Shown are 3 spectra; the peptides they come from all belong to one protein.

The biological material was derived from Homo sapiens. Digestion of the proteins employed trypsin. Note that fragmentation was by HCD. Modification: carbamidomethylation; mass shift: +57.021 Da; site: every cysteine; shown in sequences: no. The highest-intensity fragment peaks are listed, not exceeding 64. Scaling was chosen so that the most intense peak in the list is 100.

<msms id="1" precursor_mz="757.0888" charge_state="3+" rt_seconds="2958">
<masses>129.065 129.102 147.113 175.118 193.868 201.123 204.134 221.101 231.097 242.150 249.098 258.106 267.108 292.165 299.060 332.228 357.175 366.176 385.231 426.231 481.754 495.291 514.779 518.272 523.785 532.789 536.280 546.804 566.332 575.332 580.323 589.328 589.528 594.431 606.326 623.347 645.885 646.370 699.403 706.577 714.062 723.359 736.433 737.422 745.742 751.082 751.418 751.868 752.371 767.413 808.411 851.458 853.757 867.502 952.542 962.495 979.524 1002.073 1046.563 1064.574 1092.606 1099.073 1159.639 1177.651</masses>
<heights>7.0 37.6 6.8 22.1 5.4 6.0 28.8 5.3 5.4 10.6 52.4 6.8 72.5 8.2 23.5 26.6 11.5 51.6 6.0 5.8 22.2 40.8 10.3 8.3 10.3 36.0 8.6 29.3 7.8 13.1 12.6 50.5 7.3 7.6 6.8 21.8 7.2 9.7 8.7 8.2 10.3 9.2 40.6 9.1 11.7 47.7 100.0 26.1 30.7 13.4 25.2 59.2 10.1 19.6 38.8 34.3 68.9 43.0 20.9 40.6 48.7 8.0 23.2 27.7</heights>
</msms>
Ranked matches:
- EHVGLKAVTEILQDIQYKGK, 0.99
Peak identities: y1-H2O (129.102); y1 (147.113); internal-VT (201.123); y2 (204.134); internal-TE (231.097); internal-LQ (242.150); b2-H2O (249.098); b2 (267.108); internal-YK (292.165); y3 (332.228); internal-LQD (357.175); b3 (366.176); y7²⁺ (426.231); y8-NH3²⁺ (481.754); y4 (495.291); b5-H2O (518.272); b10-H2O²⁺ (523.785); b10²⁺ (532.789); b5 (536.280); y9²⁺ (546.804); b11-H2O²⁺ (580.323); b11²⁺ (589.328); y5-NH3 (606.326); y5 (623.347); b6-H2O (646.370); y6 (736.433); precursor-H2O³⁺ (751.082); precursor-NH3³⁺ (751.418); b14²⁺ (767.413); y7 (851.458); y17²⁺ (952.542); y8-NH3 (962.495); y8 (979.524); y18²⁺ (1002.073); b10-H2O (1046.563); b10 (1064.574); y9 (1092.606); b11-H2O (1159.639); b11 (1177.651)

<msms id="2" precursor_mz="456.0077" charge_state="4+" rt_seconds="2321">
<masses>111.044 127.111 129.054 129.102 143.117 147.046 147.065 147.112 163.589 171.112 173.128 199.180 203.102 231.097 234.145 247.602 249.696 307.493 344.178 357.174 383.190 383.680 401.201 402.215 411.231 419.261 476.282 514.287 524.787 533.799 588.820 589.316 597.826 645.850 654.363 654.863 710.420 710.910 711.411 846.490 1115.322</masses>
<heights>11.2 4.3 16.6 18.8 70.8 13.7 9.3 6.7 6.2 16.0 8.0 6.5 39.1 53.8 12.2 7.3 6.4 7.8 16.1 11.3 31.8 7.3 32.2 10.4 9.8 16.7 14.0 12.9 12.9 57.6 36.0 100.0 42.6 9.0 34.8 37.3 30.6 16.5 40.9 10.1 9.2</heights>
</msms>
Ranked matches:
- AVTEILQDIQYKGKSK, 0.99
Peak identities: y1-H2O (129.102); a2 (143.117); y1 (147.112); b2 (171.112); internal-TE-CO (203.102); internal-TE (231.097); y2 (234.145); internal-TEI (344.178); internal-LQD (357.174); b4-H2O (383.190); b4 (401.201); y7-NH3²⁺ (411.231); y4 (419.261); y8²⁺ (476.282); b5 (514.287); y9-H2O²⁺ (524.787); y9²⁺ (533.799); y10-H2O²⁺ (588.820); y10-NH3²⁺ (589.316); y10²⁺ (597.826); y11-NH3²⁺ (645.850); y11²⁺ (654.363); y11²⁺ M+1 (654.863); y6 (710.420); y12²⁺ (710.910)

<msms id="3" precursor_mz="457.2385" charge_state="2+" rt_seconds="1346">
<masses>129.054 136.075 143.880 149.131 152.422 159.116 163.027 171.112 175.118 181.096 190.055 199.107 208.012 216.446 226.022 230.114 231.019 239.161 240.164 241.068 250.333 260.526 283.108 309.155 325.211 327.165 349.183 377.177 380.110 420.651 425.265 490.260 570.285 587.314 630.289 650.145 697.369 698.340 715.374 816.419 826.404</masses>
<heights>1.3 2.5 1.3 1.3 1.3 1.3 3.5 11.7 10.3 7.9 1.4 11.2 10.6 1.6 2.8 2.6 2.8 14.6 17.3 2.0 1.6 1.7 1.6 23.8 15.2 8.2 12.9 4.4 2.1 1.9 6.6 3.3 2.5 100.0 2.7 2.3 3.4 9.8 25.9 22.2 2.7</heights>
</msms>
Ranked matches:
- PTQPLSDR, 0.99
Peak identities: a2 (171.112); y1 (175.118); b2-H2O (181.096); b2 (199.107); internal-TQ (230.114); b3-H2O (309.155); b3 (327.165); y6-H2O²⁺ (349.183); y3 (377.177); y4 (490.260); y5-NH3 (570.285); y5 (587.314); y6-NH3 (698.340); y6 (715.374); y7 (816.419)

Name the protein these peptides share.
Carbonic anhydrase-related protein (CA8, P35219).

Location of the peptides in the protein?
EHVGLKAVTEILQDIQYKGK (175-194), AVTEILQDIQYKGKSK (181-196), PTQPLSDR (276-283).

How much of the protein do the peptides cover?
Of 290 residues, they cover 30 (10%).